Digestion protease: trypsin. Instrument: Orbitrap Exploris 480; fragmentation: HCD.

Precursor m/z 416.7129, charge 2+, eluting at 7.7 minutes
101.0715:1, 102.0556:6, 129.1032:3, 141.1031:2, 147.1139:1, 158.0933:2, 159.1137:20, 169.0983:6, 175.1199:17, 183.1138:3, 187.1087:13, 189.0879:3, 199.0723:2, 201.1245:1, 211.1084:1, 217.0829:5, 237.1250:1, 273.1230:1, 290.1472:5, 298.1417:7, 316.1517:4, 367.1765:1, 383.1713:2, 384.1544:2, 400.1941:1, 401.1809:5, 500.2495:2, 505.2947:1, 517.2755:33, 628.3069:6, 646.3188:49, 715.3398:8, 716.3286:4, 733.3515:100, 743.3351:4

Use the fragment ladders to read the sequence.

The neutral mass of the precursor (m/z 416.7129, 2+) is 831.411 Da.

Take water plus a proton (19.018) as the start and read the y series from the C-terminus:
y1 175.1199: +156.1021 = R
y2 290.1472: +115.0273 = D
y4 517.2755: +227.1283 = a gap that could be A + R, or L/I + N, or Q + V
y5 646.3188: +129.0433 = E
y6 733.3515: +87.0327 = S
From the last y ion to the intact peptide (MH+): 99.07 = V

Beginning at a proton (1.007), read the b ions from the N-terminus:
b2 187.1087: +186.1014 = a gap that could be S + V
b3 316.1517: +129.0430 = E

Result: VSE<gap 227.1283>DR, incomplete where a mass is shown.

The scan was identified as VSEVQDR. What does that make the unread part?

- VQ: calculated 227.127, observed 227.1283
Peptide mass: 831.409 Da (calculated).

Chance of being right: 0.99
Annotated peaks: 175.1199: y1; 290.1472: y2; 517.2755: y4; 646.3188: y5; 733.3515: y6; 367.1765: y6++; 187.1087: b2; 316.1517: b3; 158.0933: y1-NH3; 273.1230: y2-NH3; 400.1941: y3-H2O; 401.1809: y3-NH3; 500.2495: y4-NH3; 628.3069: y5-H2O; 715.3398: y6-H2O; 716.3286: y6-NH3; 169.0983: b2-H2O; 298.1417: b3-H2O; 159.1137: a2; 189.0879: int. SE-CO; 199.0723: int. SE-H2O; 217.0829: int. SE; 101.0715: immonium Q; 102.0556: immonium E